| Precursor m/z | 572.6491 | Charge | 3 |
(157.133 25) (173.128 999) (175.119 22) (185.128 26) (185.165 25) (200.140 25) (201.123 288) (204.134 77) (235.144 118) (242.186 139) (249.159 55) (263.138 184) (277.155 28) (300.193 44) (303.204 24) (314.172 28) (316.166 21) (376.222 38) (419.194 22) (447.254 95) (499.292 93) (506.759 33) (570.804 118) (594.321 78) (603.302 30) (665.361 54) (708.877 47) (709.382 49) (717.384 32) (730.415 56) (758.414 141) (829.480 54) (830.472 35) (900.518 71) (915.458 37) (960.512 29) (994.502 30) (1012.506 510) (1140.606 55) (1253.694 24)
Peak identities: y(2)+ at 204.134 | y(3)+ at 303.204 | y(5)+ at 447.254 | y(6)+ at 594.321 | y(7)+ at 665.361 | y(9)+ at 915.458 | y(10)+ at 1012.506 | y(10)++ at 506.759 | y(11)+ at 1140.606 | y(11)++ at 570.804 | y(12)+ at 1253.694 | y(13)++ at 708.877 | y(14)++ at 758.414 | b(2)+ at 201.123 | b(3)+ at 300.193 | y(10)-H2O+ at 994.502 | a(2)+ at 173.128 | int VY-CO at 235.144 | int LK at 242.186 | int YL-CO at 249.159 | int VY at 263.138 | int YL at 277.155 | int IVY at 376.222 | int PSYA at 419.194 | y(13)++ isotope at 709.382
Assignment: SIVYLKPSYAFGSVGK (prob. 99%)
Modifications: none | Formula: C82H126N18O22 | Theoretical neutral mass: 1714.9294 Da | Precursor mass error: -2.3 ppm | Share of listed intensity explained: 85% | Residues the ladder does not order: S1-I2, S8-Y9, G12-S13, G15-K16

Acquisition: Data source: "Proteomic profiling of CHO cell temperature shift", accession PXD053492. The sample material stems from Cricetulus griseus. Sample details: strain: CHO-K1 (monoclonal antibody producing); material: cells; medium: SFM-II; treatment: 37 °C (no shift). Digest: trypsin. These are HCD spectra acquired on Orbitrap Eclipse.